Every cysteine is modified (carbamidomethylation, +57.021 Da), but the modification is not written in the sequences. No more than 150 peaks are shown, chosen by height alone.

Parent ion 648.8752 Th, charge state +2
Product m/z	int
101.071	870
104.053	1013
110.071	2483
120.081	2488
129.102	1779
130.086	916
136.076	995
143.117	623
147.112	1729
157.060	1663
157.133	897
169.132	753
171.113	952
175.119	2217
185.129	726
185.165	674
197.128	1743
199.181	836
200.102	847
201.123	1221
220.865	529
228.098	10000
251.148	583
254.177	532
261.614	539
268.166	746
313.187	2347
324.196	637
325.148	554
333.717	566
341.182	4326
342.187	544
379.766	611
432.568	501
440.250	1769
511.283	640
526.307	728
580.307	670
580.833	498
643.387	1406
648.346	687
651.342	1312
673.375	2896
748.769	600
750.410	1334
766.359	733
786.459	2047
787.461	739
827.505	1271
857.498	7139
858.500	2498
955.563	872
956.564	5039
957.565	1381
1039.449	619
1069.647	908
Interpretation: [Formyl]-QALVAIFTHLR, 0.90
PTMs: formylation on the N-terminus
Monoisotopic mass: 1295.7350 Da
Explained intensity: 68%
Bond coverage: 8 of 10
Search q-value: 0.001
Protein match: Cytoplasmic dynein 1 heavy chain 1 (DYNC1H1, Q14204)
Species: Homo sapiens
Order not fixed by the main ion series: T8-L10
Ions assigned:
175.12: y1
526.31: y4
673.38: y5
786.46: y6
857.50: y7
956.56: y8
1069.65: y9
157.06: b1
228.10: b2
341.18: b3
440.25: b4
511.28: b5
200.10: a2
313.19: a3
143.12: internal VA-CO
157.13: internal AL-CO
171.11: internal VA
185.13: internal AL
251.15: internal HL
101.07: imm(Q)
110.07: imm(H)
120.08: imm(F)
342.19: b3 iso1
787.46: y6 iso1
858.50: y7 iso1
957.57: y8 iso1

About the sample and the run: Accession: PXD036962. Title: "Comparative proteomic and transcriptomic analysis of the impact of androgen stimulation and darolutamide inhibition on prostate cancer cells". The analysed material came from Homo sapiens. Sample conditions: strain: VCaP; material: prostate cancer cell line. The digesting enzyme was trypsin. Instrument: Q Exactive Plus, HCD.